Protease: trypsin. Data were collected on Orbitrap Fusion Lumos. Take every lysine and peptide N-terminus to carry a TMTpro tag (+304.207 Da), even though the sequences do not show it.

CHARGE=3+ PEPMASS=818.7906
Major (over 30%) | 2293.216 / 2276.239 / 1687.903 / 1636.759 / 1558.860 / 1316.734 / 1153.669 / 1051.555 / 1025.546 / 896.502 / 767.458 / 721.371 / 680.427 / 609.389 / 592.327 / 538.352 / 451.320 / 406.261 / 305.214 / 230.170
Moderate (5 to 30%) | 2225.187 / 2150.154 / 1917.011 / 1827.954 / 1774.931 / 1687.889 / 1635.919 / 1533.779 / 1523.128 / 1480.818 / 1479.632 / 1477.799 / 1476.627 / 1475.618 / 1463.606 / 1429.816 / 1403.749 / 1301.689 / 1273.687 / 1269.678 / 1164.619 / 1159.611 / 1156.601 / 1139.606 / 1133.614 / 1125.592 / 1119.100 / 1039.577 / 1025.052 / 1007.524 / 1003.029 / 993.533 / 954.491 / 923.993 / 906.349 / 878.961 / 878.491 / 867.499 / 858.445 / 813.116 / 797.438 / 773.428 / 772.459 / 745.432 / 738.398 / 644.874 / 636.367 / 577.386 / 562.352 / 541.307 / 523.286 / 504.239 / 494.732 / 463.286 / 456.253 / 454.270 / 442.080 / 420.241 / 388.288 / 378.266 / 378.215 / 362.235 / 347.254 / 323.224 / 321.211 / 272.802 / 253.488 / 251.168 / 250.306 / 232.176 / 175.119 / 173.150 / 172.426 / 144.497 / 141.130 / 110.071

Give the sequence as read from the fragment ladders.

With a charge of 3+, the precursor at m/z 818.7906 amounts to 2453.350 Da as a neutral molecule.

y ions: C-terminus first, starting mass water plus a proton (19.018):
y1 451.320: +432.302 = K(+304.21)
y2 538.352: +87.032 = S
y3 609.389: +71.037 = A
y4 680.427: +71.038 = A
y5 767.458: +87.031 = S
y6 896.502: +129.044 = E
y7 1025.546: +129.044 = E
y9 1301.689: +276.143 = perhaps L/I + Y (order unknown)
Between the last y ion and the whole peptide (MH+): 1152.67 = unidentified residues

The b-ion series, read from the N-terminus, with a start of 1.007 (one proton):
b1 406.261: +405.254 = T with the terminal +304.21
b2 463.286: +57.025 = G
b3 592.327: +129.041 = E
b4 721.371: +129.044 = E
b5 1153.669: +432.298 = K(+304.21)
b6 1316.734: +163.065 = Y
b7 1429.816: +113.082 = L/I
b8 1558.860: +129.044 = E
b9 1687.903: +129.043 = E
b10 1774.931: +87.028 = S
b12 1917.011: +142.080 = possibly A + A
What is left from the last b ion to MH+ less water: 519.34 = perhaps K(+304.21) + S (order unknown)

matched_peptide = TGEEKYIEESAASK; calculated_mass = 2453.347 Da. Caveat: nothing in these steps tells L from I.

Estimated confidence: 99%
Identified fragments:
451.320 y1
538.352 y2
609.389 y3
680.427 y4
767.458 y5
896.502 y6
1025.546 y7
1301.689 y9
867.499 y10^2+
1025.052 y13^2+
406.261 b1
463.286 b2
592.327 b3
721.371 b4
1153.669 b5
1316.734 b6
1429.816 b7
1558.860 b8
1687.903 b9
1774.931 b10
1917.011 b12
878.491 y6-H2O
1007.524 y7-H2O
878.961 b10-H2O^2+
1827.954 b11-H2O
378.266 a1
813.116 precursor-NH3^3+
562.352 int EK
305.214 intact tag